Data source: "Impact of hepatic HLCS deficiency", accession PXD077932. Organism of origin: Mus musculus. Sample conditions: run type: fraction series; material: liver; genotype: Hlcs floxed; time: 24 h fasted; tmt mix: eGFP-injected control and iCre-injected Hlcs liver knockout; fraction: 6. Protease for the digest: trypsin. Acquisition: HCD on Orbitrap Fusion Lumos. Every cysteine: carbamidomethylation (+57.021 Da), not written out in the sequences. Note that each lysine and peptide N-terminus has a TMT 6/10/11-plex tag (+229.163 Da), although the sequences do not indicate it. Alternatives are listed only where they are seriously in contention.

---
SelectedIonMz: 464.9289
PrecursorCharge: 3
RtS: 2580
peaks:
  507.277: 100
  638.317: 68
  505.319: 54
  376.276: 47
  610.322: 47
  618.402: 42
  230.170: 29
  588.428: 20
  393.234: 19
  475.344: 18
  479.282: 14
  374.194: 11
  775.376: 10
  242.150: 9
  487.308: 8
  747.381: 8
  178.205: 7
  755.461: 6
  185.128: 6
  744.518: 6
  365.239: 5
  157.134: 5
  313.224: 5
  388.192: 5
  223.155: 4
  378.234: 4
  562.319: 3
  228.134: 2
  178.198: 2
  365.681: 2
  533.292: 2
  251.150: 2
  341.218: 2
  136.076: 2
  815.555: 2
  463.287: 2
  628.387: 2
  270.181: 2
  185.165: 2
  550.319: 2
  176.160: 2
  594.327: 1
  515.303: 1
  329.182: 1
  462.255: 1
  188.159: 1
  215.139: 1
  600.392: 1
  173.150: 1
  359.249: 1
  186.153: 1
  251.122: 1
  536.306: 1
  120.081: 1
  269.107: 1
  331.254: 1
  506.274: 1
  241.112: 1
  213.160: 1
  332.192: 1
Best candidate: YNMHLEK
Assignment confidence: high, 99%
Chemical formula: C57[13C]8H103N13[15N]2O16S
Calculated mass: 1391.7637 Da
Precursor error: +0.8 ppm
Explained intensity: 79%
Bond coverage: 6 of 6
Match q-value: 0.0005
Precursor neutral mass: 1391.765 Da
Order taken from the database: none
Peaks accounted for:
376.276 y1
505.319 y2
618.402 y3
755.461 y4
378.234 y4^2
393.234 b1
507.277 b2
638.317 b3
775.376 b4
388.192 b4^2
359.249 y1-17
487.308 y2-18
600.392 y3-18
365.239 a1
479.282 a2
610.322 a3
747.381 a4
223.155 internal HL-28
241.112 internal MH-28
251.150 internal HL
269.107 internal MH
136.076 immonium Y
230.170 intact tag